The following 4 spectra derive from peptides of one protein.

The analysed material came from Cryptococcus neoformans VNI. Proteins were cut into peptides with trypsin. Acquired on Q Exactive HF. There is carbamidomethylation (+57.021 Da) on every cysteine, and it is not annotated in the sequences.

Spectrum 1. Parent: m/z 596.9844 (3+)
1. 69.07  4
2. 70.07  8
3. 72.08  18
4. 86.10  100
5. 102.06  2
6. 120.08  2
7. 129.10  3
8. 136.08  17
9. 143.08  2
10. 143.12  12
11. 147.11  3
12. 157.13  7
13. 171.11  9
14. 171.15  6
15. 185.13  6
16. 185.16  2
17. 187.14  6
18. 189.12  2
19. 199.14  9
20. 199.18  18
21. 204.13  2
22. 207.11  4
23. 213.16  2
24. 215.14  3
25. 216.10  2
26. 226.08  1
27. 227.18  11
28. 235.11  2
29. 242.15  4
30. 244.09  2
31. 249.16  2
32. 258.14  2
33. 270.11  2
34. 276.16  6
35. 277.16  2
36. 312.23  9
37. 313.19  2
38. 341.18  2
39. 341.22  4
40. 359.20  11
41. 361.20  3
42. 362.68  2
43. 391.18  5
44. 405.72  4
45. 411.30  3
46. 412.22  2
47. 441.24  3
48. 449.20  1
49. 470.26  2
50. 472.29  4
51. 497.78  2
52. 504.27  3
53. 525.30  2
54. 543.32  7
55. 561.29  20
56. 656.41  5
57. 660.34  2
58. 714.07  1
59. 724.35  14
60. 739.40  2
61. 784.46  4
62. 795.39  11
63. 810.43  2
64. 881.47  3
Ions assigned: 70.07 imm(P), 86.10 imm(L/I), 102.06 imm(E), 129.10 y1-H2O+, 136.08 imm(Y), 143.08 internal AA, 143.12 internal GL-CO, 147.11 y1+, 157.13 internal AI-CO, 171.11 internal GL, 185.13 internal AI, 199.18 a2+, 207.11 internal AY-CO, 216.10 internal NE-CO, 226.08 internal NE-H2O, 227.18 b2+, 235.11 internal AY, 244.09 internal NE, 258.14 y2-H2O+, 276.16 y2+, 341.18 internal PTAA, 341.22 b3+, 362.68 y6++, 391.18 y3+, 412.22 internal PTAAA, 449.20 internal YGLD, 470.26 b4+, 504.27 y4+, 525.30 internal PTAAAI, 561.29 y5+, 660.34 y13++, 724.35 y6+, 739.40 b7+, 795.39 y7+, 810.43 b8+, 881.47 b9+
Sequence: IINEPTAAAIAYGLDEK
Chance of being right: 0.99
Probably mixed in: VVLVQLAIPSR (2+), giving 199.14 b2+, 312.23 b3+, 359.20 y3+, 411.30 b4+, 472.29 y4+, 543.32 y5+, 656.41 y6+, 784.46 y7+

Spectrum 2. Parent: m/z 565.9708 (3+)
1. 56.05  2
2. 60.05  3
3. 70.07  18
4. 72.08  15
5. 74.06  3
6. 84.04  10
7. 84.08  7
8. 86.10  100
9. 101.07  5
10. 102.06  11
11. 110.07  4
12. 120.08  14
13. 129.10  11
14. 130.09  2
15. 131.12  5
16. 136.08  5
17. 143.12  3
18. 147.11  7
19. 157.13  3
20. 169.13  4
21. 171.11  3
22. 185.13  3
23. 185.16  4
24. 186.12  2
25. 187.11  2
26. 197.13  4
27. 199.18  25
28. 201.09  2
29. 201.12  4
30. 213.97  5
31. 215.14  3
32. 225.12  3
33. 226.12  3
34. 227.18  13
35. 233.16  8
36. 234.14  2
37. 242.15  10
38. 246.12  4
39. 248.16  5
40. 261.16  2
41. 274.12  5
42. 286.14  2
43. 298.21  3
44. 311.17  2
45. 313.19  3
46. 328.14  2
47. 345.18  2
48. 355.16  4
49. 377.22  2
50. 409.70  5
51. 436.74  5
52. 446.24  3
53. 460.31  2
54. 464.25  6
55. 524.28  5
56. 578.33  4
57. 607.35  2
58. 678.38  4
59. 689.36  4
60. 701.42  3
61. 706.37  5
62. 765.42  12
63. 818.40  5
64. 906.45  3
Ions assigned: 60.05 imm(S), 70.07 imm(P), 72.08 imm(V), 74.06 y1++, 84.04 imm(E-H2O), 84.08 imm(K-NH3), 86.10 imm(L/I), 101.07 imm(Q), 102.06 imm(E), 120.08 imm(F), 129.10 y1-H2O+, 130.09 y1-NH3+, 147.11 y1+, 197.13 internal LT-H2O, 201.12 internal IS, 215.14 internal LT, 226.12 internal PQ, 248.16 y2+, 345.18 b6++, 355.16 internal PQE, 377.22 b3+, 409.70 b7++, 446.24 b4-H2O+, 460.31 y4+, 464.25 b4+, 607.35 y5+, 678.38 y6+, 689.36 b6+, 701.42 y7-CH4SO+, 765.42 y7+, 818.40 b7+
Sequence: KTFSPQEISAM[+15.9949]VLTK
Chance of being right: 0.99

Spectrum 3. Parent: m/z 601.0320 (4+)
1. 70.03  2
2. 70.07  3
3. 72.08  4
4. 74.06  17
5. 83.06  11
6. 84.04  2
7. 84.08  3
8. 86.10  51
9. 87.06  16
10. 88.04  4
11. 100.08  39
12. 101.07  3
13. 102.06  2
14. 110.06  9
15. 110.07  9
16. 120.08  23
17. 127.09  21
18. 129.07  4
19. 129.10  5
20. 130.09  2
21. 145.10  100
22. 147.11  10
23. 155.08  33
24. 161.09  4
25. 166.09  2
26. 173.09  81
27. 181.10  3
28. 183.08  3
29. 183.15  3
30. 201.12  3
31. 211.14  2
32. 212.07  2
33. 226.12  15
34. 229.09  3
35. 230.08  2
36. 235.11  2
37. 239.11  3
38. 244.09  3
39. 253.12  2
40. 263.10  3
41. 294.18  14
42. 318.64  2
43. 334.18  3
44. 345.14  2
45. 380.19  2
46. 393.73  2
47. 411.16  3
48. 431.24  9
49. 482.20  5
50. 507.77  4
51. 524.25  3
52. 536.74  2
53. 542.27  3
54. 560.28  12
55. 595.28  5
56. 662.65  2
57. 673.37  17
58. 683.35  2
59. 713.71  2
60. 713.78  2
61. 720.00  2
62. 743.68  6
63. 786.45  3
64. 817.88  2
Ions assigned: 74.06 y1++, 84.04 imm(E-H2O), 84.08 imm(K-NH3), 86.10 imm(L/I), 87.06 imm(N), 88.04 imm(D), 101.07 internal AG-CO, 102.06 imm(E), 110.07 imm(H), 120.08 imm(F), 129.07 internal AG, 129.10 y1-H2O+, 130.09 y1-NH3+, 145.10 a2+, 147.11 y1+, 155.08 b2-H2O+, 173.09 b2+, 226.12 b3-H2O+, 229.09 internal NN, 230.08 internal DN, 235.11 internal DF-CO, 239.11 internal TH, 244.09 internal AGD, 263.10 internal DF, 294.18 y2+, 318.64 b7-H2O++, 345.14 internal TAGD, 380.19 internal LEH, 393.73 y6++, 411.16 internal GDTH, 431.24 y3+, 507.77 y8++, 542.27 y4-H2O+, 560.28 y4+, 662.65 y17+++, 673.37 y5+, 720.00 y19+++, 743.68 y20+++, 786.45 y6+, 817.88 y14++
Sequence: ATAGDTHLGGEDFDNNLLEHFK
Chance of being right: 0.99

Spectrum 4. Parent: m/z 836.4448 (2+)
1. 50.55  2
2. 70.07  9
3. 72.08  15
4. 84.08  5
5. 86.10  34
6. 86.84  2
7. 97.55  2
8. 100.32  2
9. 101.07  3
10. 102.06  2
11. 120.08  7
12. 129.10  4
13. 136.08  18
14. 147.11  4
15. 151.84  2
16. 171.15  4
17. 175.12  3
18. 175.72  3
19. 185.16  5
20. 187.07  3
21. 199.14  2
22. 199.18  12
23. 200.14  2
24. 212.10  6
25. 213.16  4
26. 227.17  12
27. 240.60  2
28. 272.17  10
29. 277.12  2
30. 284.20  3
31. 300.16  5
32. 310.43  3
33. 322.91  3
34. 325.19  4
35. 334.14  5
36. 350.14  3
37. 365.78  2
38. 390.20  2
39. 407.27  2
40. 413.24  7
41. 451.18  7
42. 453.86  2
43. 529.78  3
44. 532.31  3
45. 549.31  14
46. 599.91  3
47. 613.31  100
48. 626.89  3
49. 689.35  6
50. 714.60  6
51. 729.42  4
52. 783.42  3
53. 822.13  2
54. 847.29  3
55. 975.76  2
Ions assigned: 70.07 imm(P), 86.10 imm(L/I), 102.06 imm(E), 120.08 imm(F), 175.12 y1+, 187.07 internal GE, 199.18 a2+, 227.17 b2+, 272.17 y2+, 277.12 internal EF, 284.20 b3+, 300.16 internal LGE, 334.14 internal GEF, 390.20 internal FEL, 413.24 b4+, 549.31 y5-CH4SO+, 613.31 y5+, 689.35 b6+, 783.42 y7+
Sequence: LLGEFELSGIPPM[+15.9949]PR
Chance of being right: 0.99

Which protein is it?
non-chaperonin molecular chaperone ATPase (CNAG_00334, J9VEL7).

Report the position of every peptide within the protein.
KTFSPQEISAMVLTK (116-130), IINEPTAAAIAYGLDEK (176-192), ATAGDTHLGGEDFDNNLLEHFK (225-246), LLGEFELSGIPPMPR (459-473).

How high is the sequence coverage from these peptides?
69 of its 614 residues (11%).